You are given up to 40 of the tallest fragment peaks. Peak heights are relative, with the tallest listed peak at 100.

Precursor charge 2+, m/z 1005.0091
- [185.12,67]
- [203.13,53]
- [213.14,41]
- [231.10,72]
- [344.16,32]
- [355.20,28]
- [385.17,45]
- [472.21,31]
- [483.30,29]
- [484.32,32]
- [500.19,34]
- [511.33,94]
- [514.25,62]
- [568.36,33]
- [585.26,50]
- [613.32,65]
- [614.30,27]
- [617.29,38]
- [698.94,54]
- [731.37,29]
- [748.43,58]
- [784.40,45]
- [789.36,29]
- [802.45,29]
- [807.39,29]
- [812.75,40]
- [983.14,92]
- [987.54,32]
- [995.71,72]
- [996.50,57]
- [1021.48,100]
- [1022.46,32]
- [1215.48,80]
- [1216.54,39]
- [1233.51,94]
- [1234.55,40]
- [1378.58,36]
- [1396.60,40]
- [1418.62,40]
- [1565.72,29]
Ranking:
- AALEEVYPDLTPEETR(+10)R(+10): near certain
Calculated mass: 2008.0016 Da
Error: +1.0 ppm
Residues whose order the peaks leave open: A1-E4, P8-D9, L10-T11, P12-R16
Interpreted peaks:
185.12	y1+
385.17	b4+
511.33	y8++
514.25	b5+
585.26	a6+
613.32	b6+
614.30	b6+ iso1
617.29	y10++
698.94	y11++
748.43	y12++
789.36	y6-H2O+
807.39	y6+
812.75	y13++
995.71	parent-H2O++
1021.48	y8+
1022.46	y8+ iso1
1233.51	y10+
1234.55	y10+ iso1
1396.60	y11+

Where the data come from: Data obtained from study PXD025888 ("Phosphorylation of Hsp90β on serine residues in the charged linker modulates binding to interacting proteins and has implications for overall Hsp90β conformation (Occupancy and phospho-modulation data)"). The biological material was derived from Homo sapiens. The spectra were recorded on Orbitrap Fusion. Fragment m/z values are accurate only to about 0.5.